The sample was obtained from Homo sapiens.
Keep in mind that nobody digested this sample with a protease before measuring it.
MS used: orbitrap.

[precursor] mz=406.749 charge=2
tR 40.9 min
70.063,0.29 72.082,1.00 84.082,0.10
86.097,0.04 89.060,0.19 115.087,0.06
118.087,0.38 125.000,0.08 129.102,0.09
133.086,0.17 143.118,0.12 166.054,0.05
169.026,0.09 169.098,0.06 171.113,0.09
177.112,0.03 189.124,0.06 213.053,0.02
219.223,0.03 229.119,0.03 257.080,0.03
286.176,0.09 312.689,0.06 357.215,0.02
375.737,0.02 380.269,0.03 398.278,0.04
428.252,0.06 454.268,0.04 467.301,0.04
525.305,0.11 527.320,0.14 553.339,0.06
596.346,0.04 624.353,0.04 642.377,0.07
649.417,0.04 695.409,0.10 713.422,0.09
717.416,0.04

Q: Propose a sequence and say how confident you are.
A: VAKVEPAV
Reliability: 0.99

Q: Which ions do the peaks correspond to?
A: 70.063 = imm. P | 72.082 = imm. V | 84.082 = imm. K-NH3 | 118.087 = y1 | 143.118 = a2 | 169.098 = internal-PA | 171.113 = b2 | 189.124 = y2 | 229.119 = internal-VE | 286.176 = y3 | 312.689 = b6++ | 357.215 = y7++ | 380.269 = b4-H2O | 398.278 = b4 | 428.252 = internal-AKVE | 454.268 = internal-KVEP | 527.320 = b5 | 642.377 = y6 | 695.409 = b7 | 713.422 = y7

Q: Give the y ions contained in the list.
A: y1, y2, y3, y6 and y7.

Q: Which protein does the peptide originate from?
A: Ribosome-binding protein 1 (RRBP1, Q9P2E9), residues 146 to 153.